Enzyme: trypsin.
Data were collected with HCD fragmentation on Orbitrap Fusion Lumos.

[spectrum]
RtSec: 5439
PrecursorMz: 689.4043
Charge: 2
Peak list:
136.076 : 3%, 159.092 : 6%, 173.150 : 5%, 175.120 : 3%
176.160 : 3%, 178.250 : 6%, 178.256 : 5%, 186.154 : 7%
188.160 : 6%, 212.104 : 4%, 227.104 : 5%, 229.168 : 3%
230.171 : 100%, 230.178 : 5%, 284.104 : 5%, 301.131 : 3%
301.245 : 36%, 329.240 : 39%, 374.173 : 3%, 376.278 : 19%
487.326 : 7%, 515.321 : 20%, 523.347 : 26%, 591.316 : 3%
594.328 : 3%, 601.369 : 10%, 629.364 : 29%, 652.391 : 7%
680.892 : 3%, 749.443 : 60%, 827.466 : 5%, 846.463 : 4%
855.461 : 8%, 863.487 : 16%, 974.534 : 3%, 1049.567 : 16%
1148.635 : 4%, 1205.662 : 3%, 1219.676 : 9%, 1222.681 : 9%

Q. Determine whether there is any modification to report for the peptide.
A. Yes; a TMT 6/10/11-plex tag on the N-terminus and a TMT 6/10/11-plex tag on K7.

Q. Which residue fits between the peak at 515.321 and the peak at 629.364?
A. The distance between the peaks is 114.043, which fits the residue mass of asparagine (N), 114.043.

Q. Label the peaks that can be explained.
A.
y1	376.278
y2	523.347
y3	652.391
y4	749.443
y5	863.487
y6	1049.567
b1	329.240
b2	515.321
b3	629.364
b5	855.461
y5-NH3	846.463
a1	301.245
a2	487.326
a3	601.369
a5	827.466
prec-NH3 2+	680.892
internal NP	212.104
internal PE	227.104
internal WN	301.131
internal PEF	374.173
immonium W	159.092
tag ion	230.171

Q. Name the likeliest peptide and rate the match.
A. [+229.1629]-VWNPEFK[+229.1629], probability 0.99

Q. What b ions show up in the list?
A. b1, b2, b3 and b5.

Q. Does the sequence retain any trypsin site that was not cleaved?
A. Zero.